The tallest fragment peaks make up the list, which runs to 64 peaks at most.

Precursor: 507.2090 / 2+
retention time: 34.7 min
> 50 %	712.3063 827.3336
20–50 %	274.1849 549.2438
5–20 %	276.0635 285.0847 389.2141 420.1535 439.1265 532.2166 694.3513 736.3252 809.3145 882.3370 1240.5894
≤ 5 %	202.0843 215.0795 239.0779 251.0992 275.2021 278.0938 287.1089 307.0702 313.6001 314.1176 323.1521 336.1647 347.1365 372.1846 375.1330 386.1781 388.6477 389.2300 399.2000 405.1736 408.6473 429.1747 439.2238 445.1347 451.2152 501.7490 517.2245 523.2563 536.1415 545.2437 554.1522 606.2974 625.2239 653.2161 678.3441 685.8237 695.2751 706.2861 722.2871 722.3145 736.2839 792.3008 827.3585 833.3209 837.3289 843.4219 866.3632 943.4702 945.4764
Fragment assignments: 827.33 (y6+), 712.31 (y5+), 274.18 (y2+), 549.24 (y4+), 439.13 (internal DYC[Carbamidomethyl]), 532.22 (y4-NH3+), 389.21 (y3+), 276.06 (internal C[Carbamidomethyl]D), 554.15 (internal DYC[Carbamidomethyl]D), 372.18 (y3-NH3+), 375.13 (internal C[Carbamidomethyl]DV), 695.28 (y5-NH3+)
Likeliest peptide: WDYC[Carbamidomethyl]DVR - confident, 99%
Modifications: carbamidomethylation on C4; Elemental formula: C44H60N12O14S; Calculated mass: 1012.4073 Da; Precursor error: -3.8 ppm; Intensity explained: 64%; Bond coverage: 5 of 6; Neutral mass: 1012.403 Da; Residues whose order the peaks leave open: V6-R7

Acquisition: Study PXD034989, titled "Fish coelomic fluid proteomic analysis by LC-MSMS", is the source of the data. Proteins were proteolysed with trypsin. Spectrometer: timsTOF Pro.